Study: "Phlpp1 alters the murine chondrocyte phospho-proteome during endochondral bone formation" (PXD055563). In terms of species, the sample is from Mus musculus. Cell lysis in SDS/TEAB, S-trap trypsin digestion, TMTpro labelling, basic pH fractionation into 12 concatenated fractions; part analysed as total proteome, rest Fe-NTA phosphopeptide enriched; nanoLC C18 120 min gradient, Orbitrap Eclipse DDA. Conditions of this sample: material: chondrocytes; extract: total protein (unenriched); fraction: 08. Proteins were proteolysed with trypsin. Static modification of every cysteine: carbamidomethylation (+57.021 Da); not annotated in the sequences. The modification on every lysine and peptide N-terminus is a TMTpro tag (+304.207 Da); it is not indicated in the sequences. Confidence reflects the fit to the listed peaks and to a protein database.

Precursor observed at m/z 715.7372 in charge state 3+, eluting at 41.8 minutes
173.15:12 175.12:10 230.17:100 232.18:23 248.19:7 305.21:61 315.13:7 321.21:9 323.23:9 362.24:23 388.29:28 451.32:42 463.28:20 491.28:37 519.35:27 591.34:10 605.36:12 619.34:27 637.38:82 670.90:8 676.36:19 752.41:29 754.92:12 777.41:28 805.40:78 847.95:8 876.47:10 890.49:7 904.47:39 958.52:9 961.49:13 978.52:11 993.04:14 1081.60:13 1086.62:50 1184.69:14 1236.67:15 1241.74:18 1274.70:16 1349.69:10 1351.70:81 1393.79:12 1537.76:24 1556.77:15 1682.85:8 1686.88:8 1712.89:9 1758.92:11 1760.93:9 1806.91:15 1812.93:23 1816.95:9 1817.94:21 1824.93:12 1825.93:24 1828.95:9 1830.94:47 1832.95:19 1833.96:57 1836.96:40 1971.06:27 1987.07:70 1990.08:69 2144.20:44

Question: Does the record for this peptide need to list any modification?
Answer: No, none to report.

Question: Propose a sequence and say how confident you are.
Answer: GEQGEVGKDGEK
Posterior probability: 0.99

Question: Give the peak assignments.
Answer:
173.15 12 ?
175.12 10 ?
230.17 100 ?
232.18 23 ?
248.19 7 ?
305.21 61 whole tag
315.13 7 internal EQG
321.21 9 ?
323.23 9 ?
362.24 23 b1
388.29 28 ?
451.32 42 y1
463.28 20 a2
491.28 37 b2
519.35 27 ?
591.34 10 a3
605.36 12 internal GKD
619.34 27 b3
637.38 82 y3
670.90 8 y7(2+)
676.36 19 b4
752.41 29 y4
754.92 12 b9(2+)
777.41 28 a5
805.40 78 b5
847.95 8 b11(2+)
876.47 10 a6
890.49 7 ?
904.47 39 b6
958.52 9 ?
961.49 13 b7
978.52 11 ?
993.04 14 ?
1081.60 13 ?
1086.62 50 ?
1184.69 14 ?
1236.67 15 ?
1241.74 18 y6
1274.70 16 ?
1349.69 10 ?
1351.70 81 ?
1393.79 12 b8
1537.76 24 ?
1556.77 15 ?
1682.85 8 ?
1686.88 8 ?
1712.89 9 ?
1758.92 11 ?
1760.93 9 ?
1806.91 15 ?
1812.93 23 ?
1816.95 9 ?
1817.94 21 ?
1824.93 12 ?
1825.93 24 ?
1828.95 9 ?
1830.94 47 ?
1832.95 19 ?
1833.96 57 ?
1836.96 40 ?
1971.06 27 ?
1987.07 70 ?
1990.08 69 ?
2144.20 44 ?